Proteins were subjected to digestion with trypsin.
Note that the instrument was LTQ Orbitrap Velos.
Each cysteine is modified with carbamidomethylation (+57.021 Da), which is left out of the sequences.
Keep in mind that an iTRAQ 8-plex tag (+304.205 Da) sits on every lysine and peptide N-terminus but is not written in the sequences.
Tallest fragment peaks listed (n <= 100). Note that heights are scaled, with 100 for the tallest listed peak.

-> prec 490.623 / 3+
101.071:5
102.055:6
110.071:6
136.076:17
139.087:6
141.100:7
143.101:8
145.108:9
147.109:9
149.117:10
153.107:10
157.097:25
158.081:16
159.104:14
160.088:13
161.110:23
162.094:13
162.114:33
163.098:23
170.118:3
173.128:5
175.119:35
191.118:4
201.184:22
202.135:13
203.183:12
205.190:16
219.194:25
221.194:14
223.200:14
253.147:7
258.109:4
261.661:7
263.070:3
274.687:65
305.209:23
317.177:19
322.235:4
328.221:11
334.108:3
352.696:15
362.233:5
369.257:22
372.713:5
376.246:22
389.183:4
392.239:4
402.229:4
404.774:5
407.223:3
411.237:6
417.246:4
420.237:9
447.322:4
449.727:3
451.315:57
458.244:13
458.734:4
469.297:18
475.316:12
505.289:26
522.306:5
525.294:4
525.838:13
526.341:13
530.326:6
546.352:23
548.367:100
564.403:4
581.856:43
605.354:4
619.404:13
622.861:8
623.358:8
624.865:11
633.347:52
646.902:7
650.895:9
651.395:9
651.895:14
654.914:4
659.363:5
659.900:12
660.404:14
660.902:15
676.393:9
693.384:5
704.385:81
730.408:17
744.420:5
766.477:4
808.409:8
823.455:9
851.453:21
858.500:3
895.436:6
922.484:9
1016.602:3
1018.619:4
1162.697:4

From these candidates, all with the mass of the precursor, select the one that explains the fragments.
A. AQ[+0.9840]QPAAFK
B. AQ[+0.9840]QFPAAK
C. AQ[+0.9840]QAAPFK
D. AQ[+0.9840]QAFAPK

Choice D (AQ[+0.9840]QAFAPK).

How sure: confident
Marked peaks:
y1: 451.315
y2: 548.367
y2(2+): 274.687
y3: 619.404
y4: 766.477
b1: 376.246
b2: 505.289
b3: 633.347
b4: 704.385
b5: 851.453
b6: 922.484
a3: 605.354
a4: 676.393
a5: 823.455
imm Q: 101.071
cleaved tag: 305.209